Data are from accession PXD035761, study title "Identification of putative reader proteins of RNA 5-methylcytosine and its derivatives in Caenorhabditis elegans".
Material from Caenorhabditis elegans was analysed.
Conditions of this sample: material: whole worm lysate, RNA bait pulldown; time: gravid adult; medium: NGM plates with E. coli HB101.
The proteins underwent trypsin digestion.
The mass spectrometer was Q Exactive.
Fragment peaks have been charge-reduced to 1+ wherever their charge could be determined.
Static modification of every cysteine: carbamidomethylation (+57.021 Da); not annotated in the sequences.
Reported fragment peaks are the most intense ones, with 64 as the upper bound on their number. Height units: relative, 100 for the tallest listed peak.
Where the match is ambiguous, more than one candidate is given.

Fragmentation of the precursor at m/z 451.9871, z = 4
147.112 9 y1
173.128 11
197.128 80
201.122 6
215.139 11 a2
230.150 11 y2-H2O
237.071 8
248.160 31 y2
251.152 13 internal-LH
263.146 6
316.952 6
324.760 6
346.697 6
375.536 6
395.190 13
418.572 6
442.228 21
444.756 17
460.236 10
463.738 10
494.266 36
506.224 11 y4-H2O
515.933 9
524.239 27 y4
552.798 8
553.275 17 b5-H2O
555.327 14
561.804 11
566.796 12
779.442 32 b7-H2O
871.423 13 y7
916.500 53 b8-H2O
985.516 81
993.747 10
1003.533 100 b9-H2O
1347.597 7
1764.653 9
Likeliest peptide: EIGRDLLHSFLEM[Oxidation]TK
Certainty: 90%
Modifications: oxidation on M13; Calculated mass: 1803.9189 Da; Mass error: +0.2 ppm; Cleavages seen: 4 of 14; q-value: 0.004; From protein: Cytosolic carboxypeptidase 1 (ccpp-1, O76373); Species: Caenorhabditis elegans; Observed mass: 1803.919 Da